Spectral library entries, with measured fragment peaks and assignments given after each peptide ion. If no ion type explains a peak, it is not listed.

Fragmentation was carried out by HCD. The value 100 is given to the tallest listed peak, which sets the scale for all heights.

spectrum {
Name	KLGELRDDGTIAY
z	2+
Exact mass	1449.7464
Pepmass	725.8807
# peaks
635.34|100 "b12++"
599.82|63 "b11++"
136.08|45 "imm Y"
543.28|35 "b10++"
1209.57|31 "y11+"
253.12|30 "y2+"
182.08|27 "y1+"
590.82|23 "b11-H2O++"
1085.56|19 "b10+"
1198.64|18 "b11+"
1322.65|15 "y12+"
534.28|13 "b10-H2O++"
927.48|10 "b8+"
626.84|10 "b12-NH3++"
716.87|6 "prec-H2O++"
242.19|4 "b2+"
1067.54|4 "b10-H2O+"
343.20|4 "internal GTIA"
185.13|3 "internal IA"
1023.50|3 "y9+"
}
Est. probability: 0.99